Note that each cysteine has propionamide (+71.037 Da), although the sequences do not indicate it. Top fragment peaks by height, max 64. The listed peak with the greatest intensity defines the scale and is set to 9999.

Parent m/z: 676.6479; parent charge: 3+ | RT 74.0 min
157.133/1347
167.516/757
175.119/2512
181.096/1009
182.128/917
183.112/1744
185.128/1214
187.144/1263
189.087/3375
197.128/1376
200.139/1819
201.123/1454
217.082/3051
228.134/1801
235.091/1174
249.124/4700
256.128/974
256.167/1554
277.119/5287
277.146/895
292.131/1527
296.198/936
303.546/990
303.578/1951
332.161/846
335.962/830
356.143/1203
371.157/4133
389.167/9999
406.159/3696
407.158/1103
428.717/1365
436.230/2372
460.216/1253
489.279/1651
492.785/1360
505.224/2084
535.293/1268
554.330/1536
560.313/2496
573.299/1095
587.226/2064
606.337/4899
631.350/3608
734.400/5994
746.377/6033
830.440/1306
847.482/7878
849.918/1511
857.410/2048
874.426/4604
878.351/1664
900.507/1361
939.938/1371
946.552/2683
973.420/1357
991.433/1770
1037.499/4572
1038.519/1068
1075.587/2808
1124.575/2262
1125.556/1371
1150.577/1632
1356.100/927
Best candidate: SESDPAYQLYQDAANSLR [near certain]
PTMs: none
Formula: C86H130N24O33
Theoretical neutral mass: 2026.9232 Da
Precursor error: -0.7 ppm
Explained intensity: 36%
Bond coverage: 10 of 17
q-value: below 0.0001
Species: Bos taurus
Peaks accounted for:
ion	m/z
y1 +R	175.119
y4 +NSL	489.279
y5 +A	560.313
y6 +A	631.350
y7 +D	746.377
y8 +Q	874.426
y9 +Y	1037.499
y10 +L	1150.577
b2 +SE	217.082
b6	587.226
b8 +YQ	878.351
b9 +L	991.433
y8-NH3	857.410
y8-H2O(2+)	428.717
b9-H2O	973.420
a2	189.087
internal PAY	332.161
internal SDPA	371.157
internal YQD	407.158
internal PAYQ	460.216
internal PAYQL	573.299
Probably co-isolated: FEEVLQAVFNR [z=2] - b2 277.119, b3 406.159, y3 436.230, b4 505.224, y4 535.293, y5 606.337, y7 847.482, y9 1075.587

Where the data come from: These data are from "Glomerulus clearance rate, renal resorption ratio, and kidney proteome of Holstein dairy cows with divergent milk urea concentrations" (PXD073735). organism=Bos taurus. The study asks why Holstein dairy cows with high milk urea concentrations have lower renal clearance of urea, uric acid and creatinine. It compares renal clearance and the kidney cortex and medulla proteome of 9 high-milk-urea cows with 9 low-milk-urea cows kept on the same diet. Sample details: strain: German Holstein; material: kidney cortex and medulla; medium: total mixed ration, 15% crude protein. The proteins underwent trypsin digestion. Acquisition instrument: Q Exactive HF.